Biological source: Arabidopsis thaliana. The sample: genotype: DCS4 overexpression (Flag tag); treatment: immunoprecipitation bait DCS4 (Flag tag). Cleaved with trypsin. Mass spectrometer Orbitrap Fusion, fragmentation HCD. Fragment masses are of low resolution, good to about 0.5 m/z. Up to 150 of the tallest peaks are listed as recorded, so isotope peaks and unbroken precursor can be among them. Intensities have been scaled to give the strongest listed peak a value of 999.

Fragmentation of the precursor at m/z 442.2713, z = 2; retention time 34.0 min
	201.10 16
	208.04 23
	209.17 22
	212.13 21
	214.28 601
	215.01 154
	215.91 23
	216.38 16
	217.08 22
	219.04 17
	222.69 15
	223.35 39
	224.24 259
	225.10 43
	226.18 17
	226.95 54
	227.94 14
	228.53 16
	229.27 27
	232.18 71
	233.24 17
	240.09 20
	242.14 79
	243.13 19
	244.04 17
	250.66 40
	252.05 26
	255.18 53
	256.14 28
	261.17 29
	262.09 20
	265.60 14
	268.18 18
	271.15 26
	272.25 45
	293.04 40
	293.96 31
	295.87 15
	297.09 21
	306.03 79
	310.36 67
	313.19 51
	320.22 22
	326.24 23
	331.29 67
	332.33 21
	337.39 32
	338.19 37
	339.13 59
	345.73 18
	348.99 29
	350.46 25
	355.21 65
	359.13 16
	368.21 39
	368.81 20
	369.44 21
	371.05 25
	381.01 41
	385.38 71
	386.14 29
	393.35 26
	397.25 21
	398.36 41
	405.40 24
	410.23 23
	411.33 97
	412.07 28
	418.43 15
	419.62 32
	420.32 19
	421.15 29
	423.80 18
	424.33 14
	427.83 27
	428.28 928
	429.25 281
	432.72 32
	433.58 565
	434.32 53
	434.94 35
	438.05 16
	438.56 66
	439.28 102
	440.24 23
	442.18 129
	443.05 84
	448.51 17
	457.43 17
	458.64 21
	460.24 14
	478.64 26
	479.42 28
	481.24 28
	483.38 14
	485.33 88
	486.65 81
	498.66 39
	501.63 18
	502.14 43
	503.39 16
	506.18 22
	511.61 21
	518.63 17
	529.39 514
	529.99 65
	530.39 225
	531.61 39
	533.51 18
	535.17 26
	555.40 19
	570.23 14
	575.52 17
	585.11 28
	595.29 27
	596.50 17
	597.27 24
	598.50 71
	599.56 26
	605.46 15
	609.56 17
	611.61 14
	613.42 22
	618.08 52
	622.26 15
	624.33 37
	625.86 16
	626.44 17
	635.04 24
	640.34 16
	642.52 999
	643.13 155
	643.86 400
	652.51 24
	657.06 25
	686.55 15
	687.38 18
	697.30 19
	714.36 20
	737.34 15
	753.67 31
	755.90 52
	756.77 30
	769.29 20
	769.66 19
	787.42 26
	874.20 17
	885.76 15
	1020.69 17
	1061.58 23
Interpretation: QIITPVGR
Confidence: very high
Mods: none; Calculated mass: 882.5287 Da; Error: -0.7 ppm; Matched intensity: 52%; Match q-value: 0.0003; Order taken from the database: Q1-I2, G7-R8
Ions assigned: y(6)+ = 642.52; y(4)+ = 428.28; a(2)+ = 214.28; p-H2O++ = 433.58; y(5)+ = 529.39; y(4)+ isotope = 429.25; b(2)-H2O+ = 224.24; y(4)++ = 215.01; b(4)-NH3+ = 439.28; y(4)-NH3+ = 411.33; b(2)+ = 242.14; y(2)+ = 232.18; y(3)+ = 331.29; b(3)+ = 355.21; b(3)-NH3+ = 338.19; b(6)+ = 652.51; b(4)-NH3+ isotope = 440.24